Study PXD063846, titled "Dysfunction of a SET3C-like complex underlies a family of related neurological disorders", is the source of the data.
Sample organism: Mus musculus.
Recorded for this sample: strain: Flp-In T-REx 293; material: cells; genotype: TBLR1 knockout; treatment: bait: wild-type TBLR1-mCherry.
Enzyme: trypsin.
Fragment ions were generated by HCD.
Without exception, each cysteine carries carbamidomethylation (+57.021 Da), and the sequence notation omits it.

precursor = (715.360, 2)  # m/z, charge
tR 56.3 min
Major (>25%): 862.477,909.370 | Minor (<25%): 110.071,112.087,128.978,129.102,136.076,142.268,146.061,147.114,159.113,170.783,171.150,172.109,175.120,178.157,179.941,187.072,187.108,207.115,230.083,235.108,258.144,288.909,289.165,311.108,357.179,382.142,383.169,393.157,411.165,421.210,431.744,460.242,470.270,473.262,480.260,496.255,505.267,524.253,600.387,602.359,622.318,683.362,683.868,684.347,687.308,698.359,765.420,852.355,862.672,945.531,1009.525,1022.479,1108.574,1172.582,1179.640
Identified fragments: 175.120 y1+, 602.359 y5+, 765.420 y6+, 862.477 y7+, 431.744 y7++, 1009.525 y8+, 505.267 y8++, 1172.582 y9+, 622.318 y10++, 187.108 b2+, 258.144 b3+, 421.210 b4+, 473.262 y8-CH4SO++, 496.255 y8-H2O++, 159.113 a2+, 683.362 precursor-CH4SO++, 207.115 AY-CO internal, 235.108 AY internal, 311.108 YM[Oxidation] internal, 382.142 AYM[Oxidation] internal, 112.087 Imm-R-NH3, 136.076 Imm-Y, 683.868 precursor-CH4SO++ M+1
Possible sequences:
1) SVAYM[Oxidation]PYAEVKR [high, 99%]
Share of listed intensity explained: 55%
Bonds covered: 7 of 11
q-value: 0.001
Protein match: Nuclear receptor co-repressor 1 (Ncor1, Q3UV08)
Observed mass: 1428.705 Da
Residues the ladder does not order: S1-V2, A8-K11